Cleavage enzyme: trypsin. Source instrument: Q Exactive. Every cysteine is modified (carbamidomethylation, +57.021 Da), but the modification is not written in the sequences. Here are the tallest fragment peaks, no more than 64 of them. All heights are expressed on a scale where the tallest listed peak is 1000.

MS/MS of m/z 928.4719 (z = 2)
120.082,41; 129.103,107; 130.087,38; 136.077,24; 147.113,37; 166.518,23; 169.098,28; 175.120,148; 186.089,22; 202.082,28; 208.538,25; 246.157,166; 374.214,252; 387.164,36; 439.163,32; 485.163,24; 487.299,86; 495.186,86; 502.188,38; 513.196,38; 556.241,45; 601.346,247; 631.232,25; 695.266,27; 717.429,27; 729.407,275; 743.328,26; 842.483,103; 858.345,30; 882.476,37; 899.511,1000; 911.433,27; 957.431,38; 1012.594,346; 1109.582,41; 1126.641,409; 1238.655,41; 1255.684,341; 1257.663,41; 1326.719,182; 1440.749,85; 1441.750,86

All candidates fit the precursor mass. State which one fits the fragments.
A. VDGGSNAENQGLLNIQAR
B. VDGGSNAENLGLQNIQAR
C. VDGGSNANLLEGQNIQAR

B, i.e. VDGGSNAENLGLQNIQAR. Matched ions (b and y): 10 for A, 14 for B and 9 for C.

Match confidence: 0.99
Explained peaks: 175.120 (y1); 246.157 (y2); 374.214 (y3); 487.299 (y4); 601.346 (y5); 729.407 (y6); 842.483 (y7); 899.511 (y8); 1012.594 (y9); 1126.641 (y10); 1255.684 (y11); 1326.719 (y12); 1440.749 (y13); 957.431 (b10); 882.476 (y8-17); 1238.655 (y11-17); 513.196 (b6-17); 186.089 (int(NA)); 202.082 (int(SN)); 1441.750 (y13 13C)